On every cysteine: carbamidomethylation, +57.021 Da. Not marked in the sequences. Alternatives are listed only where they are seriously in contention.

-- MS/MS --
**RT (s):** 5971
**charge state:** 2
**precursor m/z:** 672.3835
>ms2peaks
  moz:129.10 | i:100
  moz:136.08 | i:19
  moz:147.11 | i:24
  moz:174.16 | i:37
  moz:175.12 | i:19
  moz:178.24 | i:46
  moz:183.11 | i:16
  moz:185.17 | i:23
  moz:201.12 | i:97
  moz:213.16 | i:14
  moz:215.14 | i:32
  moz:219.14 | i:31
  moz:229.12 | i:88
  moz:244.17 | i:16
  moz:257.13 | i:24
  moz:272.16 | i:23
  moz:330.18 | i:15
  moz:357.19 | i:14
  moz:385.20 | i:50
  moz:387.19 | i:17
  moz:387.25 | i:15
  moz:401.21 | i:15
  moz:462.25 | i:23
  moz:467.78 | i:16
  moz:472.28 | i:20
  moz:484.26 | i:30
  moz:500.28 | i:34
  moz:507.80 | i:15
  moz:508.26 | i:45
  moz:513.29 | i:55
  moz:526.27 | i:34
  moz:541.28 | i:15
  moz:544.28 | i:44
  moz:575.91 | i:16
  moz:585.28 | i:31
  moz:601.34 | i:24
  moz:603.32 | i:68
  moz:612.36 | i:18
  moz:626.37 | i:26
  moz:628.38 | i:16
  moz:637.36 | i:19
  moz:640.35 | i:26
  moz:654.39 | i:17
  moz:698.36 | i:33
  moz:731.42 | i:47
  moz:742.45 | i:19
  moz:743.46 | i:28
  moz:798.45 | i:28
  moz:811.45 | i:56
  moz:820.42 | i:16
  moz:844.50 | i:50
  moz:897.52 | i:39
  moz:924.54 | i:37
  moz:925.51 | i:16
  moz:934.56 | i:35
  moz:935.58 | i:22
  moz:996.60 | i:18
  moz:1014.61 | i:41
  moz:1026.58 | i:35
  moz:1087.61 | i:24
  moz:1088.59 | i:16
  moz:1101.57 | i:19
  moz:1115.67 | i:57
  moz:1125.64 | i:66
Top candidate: VETGIIKPGMVVT (confident, 99%)
Precursor mass error: -0.4 ppm
Explained intensity: 40%
From protein: Elongation factor 1-alpha (eef-1A.1, P53013)
Species: Caenorhabditis elegans
Measured neutral mass: 1342.752 Da
Order taken from the database: V1-E2, P8-M10, V12-T13
Fragment assignments: 219.14 (y(2)), 603.32 (y(6)), 731.42 (y(7)), 844.50 (y(8)), 1014.61 (y(10)), 507.80 (y(10)²⁺), 1115.67 (y(11)), 229.12 (b(2)), 330.18 (b(3)), 387.19 (b(4)), 500.28 (b(5)), 1026.58 (b(10)), 1125.64 (b(11)), 996.60 (y(10)-H2O), 201.12 (a(2)), 472.28 (a(5)), 272.16 (int TGI), 385.20 (int PGMV), 401.21 (int ETGI), 484.26 (int PGMVV)

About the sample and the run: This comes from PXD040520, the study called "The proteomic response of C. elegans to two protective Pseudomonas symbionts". Species: Caenorhabditis elegans. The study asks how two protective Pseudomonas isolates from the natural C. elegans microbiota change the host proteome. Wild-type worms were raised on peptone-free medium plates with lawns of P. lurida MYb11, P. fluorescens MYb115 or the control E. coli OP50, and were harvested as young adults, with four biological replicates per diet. Digestion was done with trypsin. Note that the data were acquired on Orbitrap Fusion Lumos with HCD fragmentation.